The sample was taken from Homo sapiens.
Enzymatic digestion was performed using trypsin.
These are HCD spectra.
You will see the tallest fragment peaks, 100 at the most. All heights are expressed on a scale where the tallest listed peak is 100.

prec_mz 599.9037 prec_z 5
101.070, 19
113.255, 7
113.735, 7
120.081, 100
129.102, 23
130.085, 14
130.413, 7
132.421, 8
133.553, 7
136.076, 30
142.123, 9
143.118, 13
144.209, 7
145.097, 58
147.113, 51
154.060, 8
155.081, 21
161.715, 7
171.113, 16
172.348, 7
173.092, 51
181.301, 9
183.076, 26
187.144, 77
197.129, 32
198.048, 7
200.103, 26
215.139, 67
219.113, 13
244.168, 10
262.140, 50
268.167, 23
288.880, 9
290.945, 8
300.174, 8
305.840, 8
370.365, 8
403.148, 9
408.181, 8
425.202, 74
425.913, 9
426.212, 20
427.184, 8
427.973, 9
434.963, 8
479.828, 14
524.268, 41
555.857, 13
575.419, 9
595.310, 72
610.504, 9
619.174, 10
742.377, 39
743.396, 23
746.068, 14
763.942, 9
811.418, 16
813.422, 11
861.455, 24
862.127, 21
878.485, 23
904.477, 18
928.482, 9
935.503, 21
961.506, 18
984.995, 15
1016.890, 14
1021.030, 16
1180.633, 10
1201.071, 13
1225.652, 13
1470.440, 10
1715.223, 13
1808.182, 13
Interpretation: ITAQGQYELRVDLRDHGETAFAVYDK
P(correct): 0.90
Close rivals: n/a
Mods: none; Elemental formula: C132H203N37O43; Mass error: -0.5 ppm; Bonds covered: 8 of 25; Protein's organism: Homo sapiens; Observed mass: 2994.482 Da; Residues whose order the peaks leave open: I1-T2, A3-T19
Annotated peaks: y1 (147.11); y2 (262.14); y3 (425.20); y4 (524.27); y5 (595.31); y6 (742.38); y7 (813.42); b2 (215.14); y1-H2O (129.10); y1-NH3 (130.09); y3-NH3 (408.18); b2-H2O (197.13); b3-H2O (268.17); a2 (187.14); internal AV-CO (143.12); internal TA-CO (145.10); internal TA-H2O (155.08); internal AV (171.11); internal TA (173.09); internal AQ (200.10); internal AF (219.11); Imm-Q (101.07); Imm-F (120.08); Imm-Y (136.08)